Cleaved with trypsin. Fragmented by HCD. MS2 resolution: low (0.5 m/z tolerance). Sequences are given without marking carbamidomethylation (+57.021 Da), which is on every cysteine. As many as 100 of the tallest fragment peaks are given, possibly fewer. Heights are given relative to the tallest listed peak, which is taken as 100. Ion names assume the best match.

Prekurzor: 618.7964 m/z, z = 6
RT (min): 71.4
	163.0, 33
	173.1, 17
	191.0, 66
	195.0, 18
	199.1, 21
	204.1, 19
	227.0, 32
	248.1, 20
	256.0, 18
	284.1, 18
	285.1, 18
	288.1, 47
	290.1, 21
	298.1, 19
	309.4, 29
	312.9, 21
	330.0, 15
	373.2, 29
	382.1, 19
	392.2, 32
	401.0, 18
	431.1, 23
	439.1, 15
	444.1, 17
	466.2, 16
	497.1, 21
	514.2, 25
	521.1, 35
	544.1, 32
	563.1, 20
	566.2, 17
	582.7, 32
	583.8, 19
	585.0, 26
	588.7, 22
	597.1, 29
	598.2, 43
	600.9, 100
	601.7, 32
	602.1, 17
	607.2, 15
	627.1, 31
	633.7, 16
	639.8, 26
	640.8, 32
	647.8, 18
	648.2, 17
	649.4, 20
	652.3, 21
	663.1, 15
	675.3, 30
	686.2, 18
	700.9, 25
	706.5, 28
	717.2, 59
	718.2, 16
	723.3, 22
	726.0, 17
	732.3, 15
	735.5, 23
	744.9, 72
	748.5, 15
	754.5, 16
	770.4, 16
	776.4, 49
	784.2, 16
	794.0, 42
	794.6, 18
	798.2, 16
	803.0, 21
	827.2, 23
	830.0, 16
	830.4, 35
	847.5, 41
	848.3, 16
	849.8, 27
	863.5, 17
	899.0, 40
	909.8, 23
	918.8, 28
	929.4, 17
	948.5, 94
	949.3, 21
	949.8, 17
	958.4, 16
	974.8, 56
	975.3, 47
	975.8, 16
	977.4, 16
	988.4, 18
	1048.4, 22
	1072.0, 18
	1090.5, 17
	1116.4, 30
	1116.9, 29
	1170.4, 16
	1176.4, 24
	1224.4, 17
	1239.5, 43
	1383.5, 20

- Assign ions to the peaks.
  m/z 392.2: y3 +GCR
m/z 521.1: y4 +E
m/z 717.2: y6 +VP
m/z 830.4: y7 +L
m/z 597.1: b6
m/z 598.2: b11++
m/z 647.8: b12++ +V
m/z 974.8: b17++
m/z 1116.4: b20++ +PGE
m/z 744.9: b20+++
m/z 794.0: b21+++ +F
m/z 1239.5: b22++ +V
m/z 899.0: b24+++ +SE
m/z 718.2: y6 isotope

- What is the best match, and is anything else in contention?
  GGNCAHPHHQVVPFHCLPGEFVSEALLVPEGCR - 99%

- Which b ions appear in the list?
  b6, b11, b12, b17, b20, b21, b22 and b24.